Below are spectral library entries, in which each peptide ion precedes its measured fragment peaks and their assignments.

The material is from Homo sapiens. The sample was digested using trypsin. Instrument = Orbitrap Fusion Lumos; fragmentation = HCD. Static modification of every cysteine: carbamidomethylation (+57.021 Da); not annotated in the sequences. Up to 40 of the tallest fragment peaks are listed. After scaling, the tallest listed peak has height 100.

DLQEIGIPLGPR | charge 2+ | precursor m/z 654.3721
110.07 4
175.12 3 y1
183.15 4
201.12 49 a2
228.14 3
229.12 25 b2
230.12 5
240.10 5 internal QE-H2O
241.08 7
242.15 4 internal LQ
246.15 6
255.15 3 y2-NH3
258.11 27 internal QE
259.09 3
282.12 9
312.17 5 y3-NH3
325.19 4
329.19 6 y3
339.17 3 b3-H2O
340.15 3 b3-NH3
353.19 3
354.17 5
357.18 20 b3
358.17 5
371.19 5 internal LQE
399.19 4
411.19 5
469.19 4 b4-NH3
486.22 20 b4
522.31 11 y5-NH3
531.31 11 y10-H2O++
539.33 68 y5
652.42 10 y6
709.44 100 y7
822.52 46 y8
927.46 8
933.55 4 y9-H2O
951.57 41 y9
1062.61 4 y10-NH3
1079.62 7 y10
Match probability: 99%

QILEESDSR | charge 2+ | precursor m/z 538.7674
110.07 18
112.09 9 imm R-NH3
129.07 17
129.10 31
136.08 18
158.09 12 y1-NH3
167.09 13
175.12 62 y1
196.15 56
197.13 37
214.16 67 a2
215.14 8 internal LE-CO
224.14 22 b2-H2O
226.12 10
235.11 8
242.15 16 b2
243.13 15 internal LE
246.16 19
262.15 98 y2
312.16 8
337.15 9
397.22 8
441.21 23
464.21 23 y4
479.22 9
507.25 14
521.24 9
522.23 15
529.27 9
529.76 31 prec-H2O++
575.24 8 y5-H2O
588.34 9
593.25 45 y5
704.28 11
722.30 68 y6
818.34 10
835.38 100 y7
847.42 13
881.41 8
948.46 10 y8
Match probability: 99%

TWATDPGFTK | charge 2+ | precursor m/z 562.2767
110.07 5
120.08 15 imm F
129.07 39
129.10 21 y1-H2O
130.07 10
130.09 10 y1-NH3
132.08 27
136.08 4
147.11 16 y1
155.08 7 internal PG
157.13 22
159.09 12 imm W
175.12 8
183.15 4
185.13 15
187.09 26
242.12 5
248.16 12 y2
260.14 70 a2
260.20 6
288.14 29 b2
302.15 9 internal PGF
331.23 6
385.19 5
395.23 5 y3
403.20 5 internal PGFT
478.30 4
531.30 8 y5-H2O
549.30 100 y5
589.27 5
664.32 4
679.26 4
741.21 9
765.39 7 y7
767.37 5
818.40 5 y8-H2O
836.41 34 y8
880.45 4
938.45 11
1009.50 9
Match probability: 99%

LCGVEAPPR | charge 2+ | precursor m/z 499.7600
110.07 36
120.08 14
129.10 94
130.09 17
131.12 46
133.04 15 imm C(cam)
136.08 20
143.12 18
147.11 25
157.13 16
158.09 8 y1-NH3
159.11 8
169.10 13 internal AP
175.12 42 y1
183.11 10
218.06 11 internal CG
218.15 12
228.14 9
240.14 33
244.17 9
246.13 14 a2
257.10 10
258.15 11
274.12 20 b2
317.13 13 internal CGV
329.18 13
331.14 13 b3
346.21 9
352.20 21 y3-NH3
369.23 27 y3
391.27 9
436.29 14
440.26 45 y4
532.31 14
569.31 53 y5
628.34 31
647.34 17
668.38 12 y6
725.40 100 y7
885.43 24 y8
Match probability: 99%

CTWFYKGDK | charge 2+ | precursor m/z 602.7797
120.08 23 imm F
125.07 16
129.10 100 y1-H2O
130.07 11
130.09 18 y1-NH3
133.04 63 a1
143.08 22
147.11 33 y1
153.07 14
159.09 86 imm W
161.04 13
171.08 57
172.04 10
189.07 61
216.08 15
217.06 11
234.09 100 a2
244.08 30 b2-H2O
260.14 12 internal TW-CO
262.09 62 b2
262.14 16 y2
283.15 12
288.13 16 internal TW
292.17 40 internal YK
301.15 17 y3-H2O
306.16 18 internal WF-CO
319.16 65 y3
334.16 21 internal WF
429.25 12 y4-H2O
430.16 31 b3-H2O
447.26 50 y4
448.17 22 b3
464.22 17 internal YKGD
592.31 11 y5-H2O
610.32 78 y5
611.31 21
757.39 95 y6
797.36 12
943.47 86 y7
1044.52 17 y8
Match probability: 99%

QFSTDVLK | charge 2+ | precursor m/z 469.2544
110.07 12
120.08 82 imm F
129.10 40 y1-H2O
130.09 22 y1-NH3
136.08 12
143.08 7
147.11 34 y1
171.08 8
175.12 18
185.06 12
187.14 100
209.10 7
215.14 18
219.15 11
230.13 7
231.11 32
246.16 8
247.14 19
248.17 16
260.20 17 y2
304.12 7 internal STD
359.20 10
361.19 7
377.21 9
403.18 7 internal STDV
460.25 10 prec-H2O++
474.29 8 y4
476.27 10
517.28 19
555.23 8
561.23 22 b5-H2O
577.28 10
588.31 16
623.34 15
660.29 9 b6-H2O
662.38 18 y6
708.31 10
722.41 23
735.38 6
821.40 8
Match probability: 99%